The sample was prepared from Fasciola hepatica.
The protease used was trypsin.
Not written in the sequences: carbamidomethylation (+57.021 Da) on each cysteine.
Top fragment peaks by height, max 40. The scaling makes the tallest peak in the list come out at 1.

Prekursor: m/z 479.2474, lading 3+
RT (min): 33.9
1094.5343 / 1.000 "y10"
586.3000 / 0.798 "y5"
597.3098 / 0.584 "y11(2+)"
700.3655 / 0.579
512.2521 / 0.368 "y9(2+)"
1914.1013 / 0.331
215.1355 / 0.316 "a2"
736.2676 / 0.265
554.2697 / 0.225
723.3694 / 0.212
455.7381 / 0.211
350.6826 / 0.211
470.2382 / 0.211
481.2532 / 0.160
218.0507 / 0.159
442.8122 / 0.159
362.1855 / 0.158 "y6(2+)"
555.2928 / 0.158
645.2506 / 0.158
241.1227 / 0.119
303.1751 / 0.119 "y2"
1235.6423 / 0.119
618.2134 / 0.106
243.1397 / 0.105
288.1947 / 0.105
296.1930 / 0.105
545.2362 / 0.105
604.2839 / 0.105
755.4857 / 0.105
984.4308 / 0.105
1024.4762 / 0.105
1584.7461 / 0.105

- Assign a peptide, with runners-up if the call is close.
  ELVANSVHPGEQR
Confidence: firm, 99%

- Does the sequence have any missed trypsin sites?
  Zero.

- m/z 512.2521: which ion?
  You are looking at y9(2+) at m/z 512.2521, which corresponds to the last 9 residues (NSVHPGEQR), charge 2+.

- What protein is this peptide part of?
  Exocyst complex component 3 (D915_005152, A0A4E0R324), residues 721 to 733.

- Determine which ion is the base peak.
  The annotation at m/z 1094.5343 is y10, which stands for the last 10 residues (ANSVHPGEQR), charge 1+.